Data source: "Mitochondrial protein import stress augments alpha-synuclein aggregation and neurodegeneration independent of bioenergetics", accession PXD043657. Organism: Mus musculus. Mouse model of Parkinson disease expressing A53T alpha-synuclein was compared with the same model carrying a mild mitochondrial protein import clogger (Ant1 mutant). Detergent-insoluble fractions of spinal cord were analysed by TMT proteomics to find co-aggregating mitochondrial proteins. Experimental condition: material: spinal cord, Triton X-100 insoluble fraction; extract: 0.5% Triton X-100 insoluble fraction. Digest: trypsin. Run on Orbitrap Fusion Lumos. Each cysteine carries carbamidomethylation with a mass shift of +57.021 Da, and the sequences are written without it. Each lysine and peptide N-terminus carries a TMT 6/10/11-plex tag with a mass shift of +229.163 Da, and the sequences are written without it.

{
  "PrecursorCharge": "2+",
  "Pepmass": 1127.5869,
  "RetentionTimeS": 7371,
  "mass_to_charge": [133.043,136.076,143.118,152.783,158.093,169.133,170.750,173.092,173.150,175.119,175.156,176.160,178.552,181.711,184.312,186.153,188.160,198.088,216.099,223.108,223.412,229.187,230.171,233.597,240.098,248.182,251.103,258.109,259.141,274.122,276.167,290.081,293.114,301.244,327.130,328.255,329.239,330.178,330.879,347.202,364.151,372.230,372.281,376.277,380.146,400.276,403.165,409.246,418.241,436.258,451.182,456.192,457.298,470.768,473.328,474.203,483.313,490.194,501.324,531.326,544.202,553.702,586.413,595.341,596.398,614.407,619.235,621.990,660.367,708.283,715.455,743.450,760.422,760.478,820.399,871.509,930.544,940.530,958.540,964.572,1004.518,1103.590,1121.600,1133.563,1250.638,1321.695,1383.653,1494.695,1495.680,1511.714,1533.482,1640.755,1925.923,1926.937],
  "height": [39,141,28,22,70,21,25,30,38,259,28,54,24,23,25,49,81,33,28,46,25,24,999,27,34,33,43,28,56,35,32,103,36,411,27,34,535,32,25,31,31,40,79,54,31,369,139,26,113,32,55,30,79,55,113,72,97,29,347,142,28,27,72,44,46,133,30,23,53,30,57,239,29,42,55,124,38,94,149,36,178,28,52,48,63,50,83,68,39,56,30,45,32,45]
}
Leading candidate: VATLEQSYEALCELAATR
Confidence: 0.99
Modifications: only the fixed ones; Molecular formula: C94[13C]4H161N24[15N]O33S; Theoretical neutral mass: 2253.1514 Da; Intensity explained: 83%; Protein: Spectrin beta chain (Sptbn2, Q68FG2); Species: Mus musculus; Neutral mass: 2253.159 Da
Peak assignments:
175.119 → y1
276.167 → y2
347.202 → y3
418.241 → y4
531.326 → y5
660.367 → y6
820.399 → y7
1004.518 → y9
1133.563 → y10
1383.653 → y12
1511.714 → y13
1640.755 → y14
1925.923 → y17
329.239 → b1
400.276 → b2
501.324 → b3
614.407 → b4
743.450 → b5
871.509 → b6
958.540 → b7
1121.600 → b8
1250.638 → b9
1321.695 → b10
158.093 → y1-NH3
259.141 → y2-NH3
330.178 → y3-NH3
1494.695 → y13-NH3
483.313 → b3-H2O
596.398 → b4-H2O
940.530 → b7-H2O
1103.590 → b8-H2O
301.244 → a1
372.281 → a2
473.328 → a3
586.413 → a4
715.455 → a5
930.544 → a7
173.092 → internal AT
198.088 → internal QS-H2O
216.099 → internal QS
223.108 → internal SY-CO
240.098 → internal EQ-H2O
251.103 → internal SY
258.109 → internal EQ
274.122 → internal LC
290.081 → internal CE
293.114 → internal YE
364.151 → internal YEA
380.146 → internal SYE
403.165 → internal LCE
451.182 → internal SYEA
474.203 → internal EALC
133.043 → immonium C(cam)
136.076 → immonium Y
230.171 → whole tag
1926.937 → y17 13C